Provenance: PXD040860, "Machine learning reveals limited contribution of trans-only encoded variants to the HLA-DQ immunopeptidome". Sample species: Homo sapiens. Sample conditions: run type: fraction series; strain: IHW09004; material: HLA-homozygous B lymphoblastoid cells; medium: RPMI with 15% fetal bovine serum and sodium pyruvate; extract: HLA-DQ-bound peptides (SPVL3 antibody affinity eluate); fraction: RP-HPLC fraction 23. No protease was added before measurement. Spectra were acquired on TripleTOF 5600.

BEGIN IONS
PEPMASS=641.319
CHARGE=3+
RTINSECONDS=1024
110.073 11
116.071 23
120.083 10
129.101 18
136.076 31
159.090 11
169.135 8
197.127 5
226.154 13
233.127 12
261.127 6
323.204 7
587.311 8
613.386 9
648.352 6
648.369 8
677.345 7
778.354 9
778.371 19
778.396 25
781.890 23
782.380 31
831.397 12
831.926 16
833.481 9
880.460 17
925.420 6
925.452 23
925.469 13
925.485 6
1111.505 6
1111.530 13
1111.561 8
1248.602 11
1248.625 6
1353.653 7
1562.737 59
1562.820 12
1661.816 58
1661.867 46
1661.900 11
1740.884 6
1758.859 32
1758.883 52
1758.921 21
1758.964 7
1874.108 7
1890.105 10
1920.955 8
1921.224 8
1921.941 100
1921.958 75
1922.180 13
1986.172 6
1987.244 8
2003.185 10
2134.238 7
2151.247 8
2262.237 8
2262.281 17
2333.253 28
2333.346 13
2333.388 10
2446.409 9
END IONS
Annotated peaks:
precursor+ 1921.958
y12+ 1562.737
b13+ 1661.816
y14+ 1758.883
y12++ iso1 782.380
immonium Y 136.076
y12++ 781.890
y7+ 925.452
y6+ 778.371
y8+ 1111.530
b13++ 831.397
a2+ 233.127
immonium W 159.090
immonium H 110.073
y9+ 1248.602
immonium F 120.083
internal-PVSARH 648.369
y5+ 677.345
y14-H2O+ 1740.884
b2+ 261.127
Top hit: YPVSARHWFTMERLE [99%]
PTMs: none | Explained intensity: 43% | Bond coverage: 9 of 14 | Source protein: V-type proton ATPase subunit S1 (ATP6AP1, Q15904) | Precursor neutral mass: 1920.935 Da | Order not fixed by the main ion series: S4-R6, M11-R13, L14-E15